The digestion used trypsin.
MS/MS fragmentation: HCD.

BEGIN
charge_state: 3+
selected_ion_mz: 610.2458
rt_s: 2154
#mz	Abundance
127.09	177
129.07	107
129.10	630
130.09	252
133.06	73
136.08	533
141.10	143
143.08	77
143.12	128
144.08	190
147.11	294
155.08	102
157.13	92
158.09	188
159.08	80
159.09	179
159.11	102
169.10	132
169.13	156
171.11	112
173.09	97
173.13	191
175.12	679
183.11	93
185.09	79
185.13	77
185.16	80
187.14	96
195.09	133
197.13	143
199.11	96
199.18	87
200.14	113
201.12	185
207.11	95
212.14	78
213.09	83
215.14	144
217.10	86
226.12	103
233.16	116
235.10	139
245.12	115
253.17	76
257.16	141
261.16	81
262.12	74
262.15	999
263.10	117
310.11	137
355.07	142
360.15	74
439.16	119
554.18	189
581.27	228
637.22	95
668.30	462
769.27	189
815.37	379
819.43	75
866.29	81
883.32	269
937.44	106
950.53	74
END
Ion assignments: 175.12 = y1 +R, 262.15 = y2 +S, 581.27 = y5 +GFD, 668.30 = y6 +S, 815.37 = y7 +F, 195.09 = b2 +HG, 310.11 = b3 +D, 439.16 = b4 +E, 554.18 = b5 +D, 769.27 = b7 +TN, 883.32 = b8 +N, 158.09 = y1-NH3, 245.12 = y2-NH3, 360.15 = y3-NH3, 637.22 = b6-H2O, 866.29 = b8-NH3
Putative peptide: HGDEDTNNMFSGFDSR [high, 99%]
Formula: C74H105N23O30S; Monoisotopic mass: 1827.7118 Da; Share of listed intensity explained: 40%; Bonds covered: 11 of 15; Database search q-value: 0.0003